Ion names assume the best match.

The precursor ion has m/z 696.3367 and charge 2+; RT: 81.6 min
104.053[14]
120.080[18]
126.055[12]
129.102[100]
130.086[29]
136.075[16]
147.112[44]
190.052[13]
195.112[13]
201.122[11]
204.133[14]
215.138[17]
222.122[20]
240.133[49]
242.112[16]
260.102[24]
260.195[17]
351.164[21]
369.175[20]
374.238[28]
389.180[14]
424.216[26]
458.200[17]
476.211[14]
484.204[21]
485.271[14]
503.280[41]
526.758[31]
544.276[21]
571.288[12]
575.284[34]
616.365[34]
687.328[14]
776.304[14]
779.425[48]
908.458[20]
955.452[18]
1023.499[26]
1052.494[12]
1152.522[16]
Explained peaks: 129.102 y1-H2O, 130.086 y1-NH3, 136.075 immonium Y, 147.112 y1, 222.122 b2-H2O, 240.133 b2, 260.195 y2, 351.164 b3-H2O, 369.175 b3, 374.238 y3, 484.204 b4, 485.271 y4-H2O, 503.280 y4, 616.365 y5, 687.328 precursor-H2O++, 776.304 b6, 779.425 y6, 908.458 y7, 1023.499 y8
Top candidate: (pyro)-QKEDEYIENLK
Match confidence: high, 99%
Molecular formula: C61H94N14O23; Monoisotopic mass: 1390.6616 Da; Precursor mass error: -2.0 ppm; Explained intensity: 61%; Bond coverage: 9 of 10; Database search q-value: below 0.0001; From protein: ATP-dependent RNA helicase HCA4 (HCA4, P20448); Location: 17-27; Protein's organism: Saccharomyces cerevisiae; Measured neutral mass: 1390.659 Da; Order not shown by the fragments: Q1-K2

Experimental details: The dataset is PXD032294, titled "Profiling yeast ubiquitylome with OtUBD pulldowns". The sample derives from Saccharomyces cerevisiae. Conditions of this sample: material: whole cell lysate, affinity pulldown eluate; medium: YPD; time: mid-exponential phase. The proteins had been digested by trypsin. Acquisition instrument: Q Exactive.